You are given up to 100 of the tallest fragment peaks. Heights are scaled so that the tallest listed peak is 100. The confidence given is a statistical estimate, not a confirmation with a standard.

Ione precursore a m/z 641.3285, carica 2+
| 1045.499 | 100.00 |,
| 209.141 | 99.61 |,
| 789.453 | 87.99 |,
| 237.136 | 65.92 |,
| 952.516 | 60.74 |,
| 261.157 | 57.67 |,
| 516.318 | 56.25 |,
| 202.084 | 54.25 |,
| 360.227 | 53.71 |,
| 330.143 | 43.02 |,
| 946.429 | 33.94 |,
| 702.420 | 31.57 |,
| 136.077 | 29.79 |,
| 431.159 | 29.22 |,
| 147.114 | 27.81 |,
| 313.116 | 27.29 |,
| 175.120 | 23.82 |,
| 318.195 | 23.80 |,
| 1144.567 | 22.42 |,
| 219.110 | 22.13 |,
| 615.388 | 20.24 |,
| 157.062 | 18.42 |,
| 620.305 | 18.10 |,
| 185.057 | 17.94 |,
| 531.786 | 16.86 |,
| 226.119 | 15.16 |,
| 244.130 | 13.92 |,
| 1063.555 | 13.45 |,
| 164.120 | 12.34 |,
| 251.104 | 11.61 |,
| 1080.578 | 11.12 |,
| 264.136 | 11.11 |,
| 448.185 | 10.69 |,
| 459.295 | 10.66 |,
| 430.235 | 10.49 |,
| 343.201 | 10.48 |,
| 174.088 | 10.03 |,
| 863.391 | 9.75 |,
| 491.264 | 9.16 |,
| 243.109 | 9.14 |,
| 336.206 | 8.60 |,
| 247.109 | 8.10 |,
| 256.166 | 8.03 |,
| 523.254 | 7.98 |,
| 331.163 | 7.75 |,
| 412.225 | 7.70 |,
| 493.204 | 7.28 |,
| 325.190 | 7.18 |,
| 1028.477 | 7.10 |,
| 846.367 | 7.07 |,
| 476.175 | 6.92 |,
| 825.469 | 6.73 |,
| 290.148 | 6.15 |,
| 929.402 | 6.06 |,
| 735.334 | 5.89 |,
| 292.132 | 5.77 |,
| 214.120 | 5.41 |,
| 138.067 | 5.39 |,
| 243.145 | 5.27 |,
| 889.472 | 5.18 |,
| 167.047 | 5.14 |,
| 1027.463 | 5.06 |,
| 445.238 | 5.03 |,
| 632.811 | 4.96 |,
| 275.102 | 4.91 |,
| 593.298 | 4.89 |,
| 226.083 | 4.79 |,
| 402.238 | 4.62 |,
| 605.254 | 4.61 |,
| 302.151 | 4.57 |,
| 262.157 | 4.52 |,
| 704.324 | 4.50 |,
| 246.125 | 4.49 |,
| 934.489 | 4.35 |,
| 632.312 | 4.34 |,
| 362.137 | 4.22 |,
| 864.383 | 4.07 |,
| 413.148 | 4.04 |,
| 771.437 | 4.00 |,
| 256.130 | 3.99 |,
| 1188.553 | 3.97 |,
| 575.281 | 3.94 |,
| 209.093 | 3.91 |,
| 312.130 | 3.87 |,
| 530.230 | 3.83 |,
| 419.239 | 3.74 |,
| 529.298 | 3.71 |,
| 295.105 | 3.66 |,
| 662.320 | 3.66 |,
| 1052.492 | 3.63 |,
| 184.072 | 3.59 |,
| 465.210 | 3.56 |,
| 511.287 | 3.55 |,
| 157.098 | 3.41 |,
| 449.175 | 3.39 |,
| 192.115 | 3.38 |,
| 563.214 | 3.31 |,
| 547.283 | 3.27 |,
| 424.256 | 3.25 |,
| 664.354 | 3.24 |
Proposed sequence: SNQYSSVGVVNK
Match confidence: 0.99
Modified residues: none
Precursor mass error: +5.0 ppm
Intensity explained: 50%
Cleavages seen: 10 of 11
Measured neutral mass: 1280.642 Da
Specificity: one end was not made by the enzyme
Labelled peaks: imm Y at 136.077; y1 at 147.114; int. VG at 157.098; a2 at 174.088; b2-H2O at 184.072; b2-NH3 at 185.057; b2 at 202.084; int. VN at 214.120; int. NQ at 243.109; y2-H2O at 243.145; y2-NH3 at 244.130; int. YS at 251.104; int. VGV at 256.166; y2 at 261.157; int. QY-CO at 264.136; int. QY at 292.132; a3 at 302.151; b3-H2O at 312.130; b3-NH3 at 313.116; b3 at 330.143; int. SSVG at 331.163; y3-NH3 at 343.201; y3 at 360.227; y4 at 459.295; a4 at 465.210; b4 at 493.204; y5 at 516.318; y10-H2O++ at 531.786; b5-NH3 at 563.214; y6 at 615.388; prec-NH3++ at 632.811; y7 at 702.420; y8-H2O at 771.437; y8 at 789.453; y9 at 952.516; y10-NH3 at 1063.555; y10 at 1080.578

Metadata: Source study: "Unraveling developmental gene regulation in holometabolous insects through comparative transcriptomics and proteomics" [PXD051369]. The sample was taken from Bombyx mori. Recorded for this sample: material: whole animal; time: egg, freshly laid (white); stage: egg. The protease used was trypsin. These are HCD spectra acquired on Orbitrap Exploris 480.